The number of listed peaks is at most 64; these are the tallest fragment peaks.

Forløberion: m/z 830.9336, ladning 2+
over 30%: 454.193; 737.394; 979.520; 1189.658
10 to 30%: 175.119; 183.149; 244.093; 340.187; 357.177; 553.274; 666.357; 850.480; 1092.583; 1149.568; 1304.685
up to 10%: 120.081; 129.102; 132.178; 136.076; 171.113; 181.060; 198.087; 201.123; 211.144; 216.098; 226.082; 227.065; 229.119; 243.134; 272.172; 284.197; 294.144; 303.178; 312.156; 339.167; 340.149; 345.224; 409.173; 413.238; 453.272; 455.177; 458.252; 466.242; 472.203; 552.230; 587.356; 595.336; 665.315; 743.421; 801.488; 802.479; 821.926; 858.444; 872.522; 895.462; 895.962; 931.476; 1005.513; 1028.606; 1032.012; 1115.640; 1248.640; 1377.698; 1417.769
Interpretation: QDLDPIEIALSYQR
Probability correct: 99%
Other contenders: nothing close
PTMs: none; Explained intensity: 72%; Bonds covered: 11 of 13; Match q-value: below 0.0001; Neutral mass: 1659.853 Da; Residues whose order the peaks leave open: Q1-D2, P5-I6
Interpreted peaks: 175.119 is y1; 303.178 is y2; 466.242 is y3; 553.274 is y4; 666.357 is y5; 737.394 is y6; 850.480 is y7; 979.520 is y8; 1189.658 is y10; 595.336 is y10++; 1304.685 is y11; 1417.769 is y12; 244.093 is b2; 357.177 is b3; 472.203 is b4; 226.082 is b2-H2O; 227.065 is b2-NH3; 339.167 is b3-H2O; 340.149 is b3-NH3; 454.193 is b4-H2O; 455.177 is b4-NH3; 552.230 is b5-NH3; 665.315 is b6-NH3; 216.098 is a2; 821.926 is precursor-H2O++; 183.149 is internal PI-CO; 201.123 is internal LS; 211.144 is internal PI; 229.119 is internal DL; 243.134 is internal IE; 340.187 is internal PIE; 453.272 is internal PIEI; 136.076 is Y immonium

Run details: The sample was taken from Maribacter sp. MAR_2009_72. The study asks how particle-associated Maribacter strains degrade laminarin without a canonical polysaccharide utilization locus. Maribacter sp. MAR_2009_72 was grown on limiting casamino acids alone or with added laminarin, glucose or galactose, in triplicate cultures, and whole-cell proteomes were compared. The sample: strain: MAR_2009_72 (DSM 29384); material: cells; medium: HaHa_100V with 0.3 g/L casamino acids; treatment: galactose; dose: 2 g/L; time: harvest at OD600 0.25. The proteins were cleaved with trypsin. Instrument = Q Exactive HF; fragmentation = HCD.